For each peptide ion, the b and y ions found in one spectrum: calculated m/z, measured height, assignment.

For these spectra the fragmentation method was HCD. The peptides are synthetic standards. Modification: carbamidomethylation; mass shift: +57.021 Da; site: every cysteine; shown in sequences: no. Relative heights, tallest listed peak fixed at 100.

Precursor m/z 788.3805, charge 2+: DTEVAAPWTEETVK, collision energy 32
  147.113 | 4 = y1+
  217.082 | 19 = b2+
  246.181 | 2 = y2+
  346.124 | 50 = b3+
  347.229 | 5 = y3+
  445.193 | 22 = b4+
  476.271 | 9 = y4+
  495.251 | 10 = y8++
  516.230 | 16 = b5+
  530.769 | 2 = y9++
  587.267 | 6 = b6+
  605.314 | 7 = y5+
  684.320 | 1 = b7+
  706.362 | 13 = y6+
  870.399 | 1 = b8+
  892.441 | 7 = y7+
  989.494 | 100 = y8+
  1060.531 | 38 = y9+
  1131.568 | 46 = y10+
  1230.636 | 9 = y11+
  1359.679 | 2 = y12+

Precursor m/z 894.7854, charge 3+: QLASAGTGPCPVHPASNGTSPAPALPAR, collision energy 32
  175.119 | 12 = y1+
  242.150 | 43 = b2+
  312.695 | 18 = y6++
  313.187 | 37 = b3+
  343.209 | 30 = y3+
  396.740 | 5 = y8++
  400.219 | 7 = b4+
  456.293 | 6 = y4+
  471.256 | 5 = b5+
  527.330 | 4 = y5+
  624.383 | 37 = y6+
  629.325 | 2 = b7+
  686.347 | 2 = b8+
  703.873 | 17 = y15++
  772.402 | 17 = y16++
  792.473 | 52 = y8+
  870.463 | 29 = y18++
  879.505 | 21 = y9+
  943.430 | 3 = b10+
  950.478 | 4 = y19++
  980.552 | 8 = y10+
  999.005 | 22 = y20++
  1027.516 | 41 = y21++
  1037.574 | 12 = y11+
  1078.039 | 22 = y22++
  1106.550 | 49 = y23++
  1142.069 | 22 = y24++
  1151.617 | 7 = y12+
  1185.585 | 29 = y25++
  1221.103 | 43 = y26++
  1238.649 | 14 = y13+
  1277.645 | 4 = y27++
  1309.686 | 8 = y14+
  1406.739 | 100 = y15+
  1543.798 | 16 = y16+
  1739.919 | 5 = y18+

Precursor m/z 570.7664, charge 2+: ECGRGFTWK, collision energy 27
  147.113 | 88 = y1+
  290.081 | 7 = b2+
  333.192 | 53 = y2+
  404.674 | 4 = b7++
  426.230 | 2 = y7++
  434.240 | 18 = y3+
  497.714 | 12 = b8++
  503.203 | 6 = b4+
  506.245 | 70 = y8++
  560.225 | 2 = b5+
  581.308 | 2 = y4+
  638.330 | 12 = y5+
  707.293 | 19 = b6+
  794.431 | 2 = y6+
  808.341 | 93 = b7+
  851.452 | 24 = y7+
  994.420 | 100 = b8+

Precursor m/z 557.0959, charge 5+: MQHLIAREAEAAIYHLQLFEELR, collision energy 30
  175.119 | 17 = y1+
  260.106 | 8 = b2+
  288.203 | 37 = y2+
  347.182 | 3 = y5++
  393.869 | 2 = b10+++
  397.165 | 18 = b3+
  417.246 | 41 = y3+
  425.739 | 1 = b7++
  490.261 | 3 = b8++
  510.249 | 9 = b4+
  525.779 | 7 = b9++
  546.288 | 89 = y4+
  578.963 | 21 = b15+++
  590.301 | 26 = b10++
  592.825 | 12 = y9++
  616.658 | 14 = b16+++
  623.333 | 6 = b5+
  625.819 | 37 = b11++
  659.344 | 100 = b17+++
  661.338 | 32 = b12++
  674.356 | 13 = y10++
  693.357 | 37 = y5+
  694.370 | 13 = b6+
  696.701 | 1 = y17+++
  697.039 | 16 = b18+++
  717.880 | 12 = b13++
  720.380 | 17 = y18+++
  730.898 | 8 = y11++
  758.074 | 10 = y19+++
  766.417 | 5 = y12++
  795.769 | 6 = y20+++
  799.411 | 8 = b14++
  801.936 | 3 = y13++
  806.441 | 13 = y6+
  850.472 | 1 = b7+
  867.941 | 6 = b15++
  924.483 | 5 = b16++
  934.499 | 16 = y7+
  988.512 | 7 = b17++
  1045.054 | 5 = b18++
  1047.583 | 12 = y8+
  1184.642 | 1 = y9+
  1434.752 | 1 = b13+

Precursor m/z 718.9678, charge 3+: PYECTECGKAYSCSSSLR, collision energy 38
  175.119 | 34 = y1+
  261.123 | 38 = b2+
  288.203 | 7 = y2+
  375.235 | 7 = y3+
  390.166 | 21 = b3+
  462.267 | 9 = y4+
  549.299 | 16 = y5+
  550.197 | 9 = b4+
  579.782 | 6 = y10++
  688.308 | 11 = y12++
  709.330 | 26 = y6+
  796.362 | 64 = y7+
  803.353 | 4 = y14++
  883.369 | 12 = y15++
  947.890 | 8 = y16++
  959.425 | 76 = y8+
  1030.462 | 100 = y9+
  1158.557 | 15 = y10+
  1215.579 | 32 = y11+
  1375.609 | 27 = y12+
  1504.652 | 9 = y13+
  1605.700 | 8 = y14+

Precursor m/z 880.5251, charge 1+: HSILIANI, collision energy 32
  225.098 | 59 = b2+
  246.145 | 3 = y2+
  317.182 | 3 = y3+
  338.182 | 61 = b3+
  430.266 | 2 = y4+
  451.266 | 100 = b4+
  543.350 | 2 = y5+
  564.350 | 47 = b5+
  635.388 | 27 = b6+
  656.434 | 1 = y6+
  749.430 | 12 = b7+

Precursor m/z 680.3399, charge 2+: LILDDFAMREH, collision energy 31
  156.077 | 67 = y1+
  227.175 | 83 = b2+
  285.119 | 5 = y2+
  340.259 | 4 = b3+
  441.220 | 7 = y3+
  453.200 | 16 = y7++
  455.286 | 4 = b4+
  510.714 | 14 = y8++
  567.256 | 61 = y9++
  570.313 | 4 = b5+
  572.261 | 21 = y4+
  623.798 | 20 = y10++
  643.298 | 29 = y5+
  790.366 | 38 = y6+
  905.393 | 36 = y7+
  1020.420 | 63 = y8+
  1133.504 | 100 = y9+

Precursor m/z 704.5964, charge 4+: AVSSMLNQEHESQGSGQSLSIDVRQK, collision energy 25
  147.113 | 2 = y1+
  171.113 | 33 = b2+
  258.145 | 7 = b3+
  431.272 | 1 = y3+
  523.304 | 2 = y9++
  530.341 | 4 = y4+
  589.301 | 2 = b6+
  615.844 | 2 = y11++
  619.313 | 2 = y17+++
  645.368 | 3 = y5+
  662.328 | 9 = y18+++
  687.870 | 4 = y13++
  705.014 | 51 = y19+++
  743.028 | 16 = y20+++
  751.900 | 3 = y14++
  780.723 | 22 = y21+++
  824.403 | 20 = y22+++
  845.484 | 6 = y7+
  853.414 | 15 = y23+++
  859.937 | 3 = y16++
  882.424 | 100 = y24+++
  928.466 | 4 = y17++
  1114.039 | 2 = y20++

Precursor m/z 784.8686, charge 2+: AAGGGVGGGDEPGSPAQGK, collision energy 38
  143.081 | 8 = b2+
  147.113 | 5 = y1+
  200.103 | 5 = b3+
  204.134 | 19 = y2+
  257.124 | 5 = b4+
  314.146 | 24 = b5+
  332.193 | 23 = y3+
  403.230 | 10 = y4+
  413.214 | 7 = b6+
  500.283 | 100 = y5+
  587.315 | 12 = y6+
  644.336 | 9 = y7+
  741.389 | 80 = y8+
  828.348 | 3 = b11+
  870.432 | 8 = y9+
  985.458 | 3 = y10+
  1042.480 | 3 = y11+
  1099.501 | 10 = y12+
  1156.523 | 22 = y13+

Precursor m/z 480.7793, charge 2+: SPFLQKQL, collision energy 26
  132.102 | 20 = y1+
  185.092 | 57 = b2+
  260.160 | 14 = y2+
  315.203 | 1 = y5++
  332.160 | 49 = b3+
  351.203 | 2 = b6++
  388.255 | 32 = y3+
  388.737 | 17 = y6++
  415.232 | 22 = b7++
  437.263 | 100 = y7++
  445.245 | 20 = b4+
  516.314 | 41 = y4+
  573.303 | 21 = b5+
  629.398 | 41 = y5+
  701.398 | 28 = b6+
  776.466 | 53 = y6+
  829.457 | 17 = b7+
  873.519 | 3 = y7+

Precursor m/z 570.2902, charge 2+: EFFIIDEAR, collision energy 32
  175.119 | 5 = y1+
  246.156 | 16 = y2+
  277.118 | 28 = b2+
  302.158 | 1 = y5++
  358.701 | 1 = y6++
  375.199 | 20 = y3+
  424.187 | 10 = b3+
  490.226 | 39 = y4+
  537.271 | 1 = b4+
  603.310 | 100 = y5+
  716.394 | 52 = y6+
  863.462 | 54 = y7+
  1010.531 | 1 = y8+

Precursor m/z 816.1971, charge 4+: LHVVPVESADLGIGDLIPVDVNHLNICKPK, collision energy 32
  147.113 | 2 = y1+
  244.166 | 19 = y2+
  251.150 | 10 = b2+
  273.674 | 2 = b5++
  350.219 | 19 = b3+
  372.261 | 3 = y3+
  387.729 | 3 = b7++
  408.229 | 1 = y10+++
  431.245 | 5 = b8++
  449.287 | 28 = b4+
  466.764 | 2 = b9++
  511.945 | 2 = y13+++
  524.277 | 8 = b10++
  532.291 | 4 = y4+
  546.340 | 2 = b5+
  562.306 | 1 = y9++
  580.819 | 4 = b11++
  609.330 | 12 = b12++
  611.840 | 2 = y10++
  645.408 | 9 = b6+
  665.872 | 2 = b13++
  669.353 | 5 = y11++
  718.888 | 2 = y12++
  751.896 | 2 = b15++
  759.418 | 11 = y6+
  767.414 | 100 = y13++
  774.451 | 12 = b7+
  797.429 | 1 = b23+++
  808.438 | 1 = b16++
  823.956 | 19 = y14++
  861.483 | 4 = b8+
  872.502 | 4 = y7+
  880.498 | 6 = y15++
  932.520 | 4 = b9+
  938.011 | 7 = y16++
  938.500 | 8 = y26+++
  966.522 | 30 = y17++
  1004.546 | 1 = y28+++
  1009.561 | 4 = y8+
  1023.064 | 4 = y18++
  1047.547 | 29 = b10+
  1051.575 | 10 = y19++
  1108.117 | 1 = y20++
  1123.604 | 5 = y9+
  1160.631 | 6 = b11+
  1165.630 | 1 = y21++
  1217.652 | 26 = b12+
  1222.672 | 3 = y10+
  1337.699 | 3 = y11+
  1436.768 | 1 = y12+
  1502.785 | 2 = b15+
  1533.821 | 24 = y13+
  1615.869 | 1 = b16+

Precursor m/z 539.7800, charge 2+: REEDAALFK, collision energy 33
  147.113 | 74 = y1+
  265.614 | 1 = b4++
  286.151 | 2 = b2+
  294.181 | 82 = y2+
  301.132 | 2 = b5++
  336.651 | 4 = b6++
  393.193 | 1 = b7++
  407.265 | 9 = y3+
  415.194 | 5 = b3+
  466.727 | 1 = b8++
  478.302 | 2 = y4+
  530.221 | 43 = b4+
  549.340 | 9 = y5+
  601.258 | 28 = b5+
  664.366 | 1 = y6+
  672.295 | 100 = b6+
  785.379 | 97 = b7+
  793.409 | 1 = y7+
  922.452 | 1 = y8+
  932.447 | 25 = b8+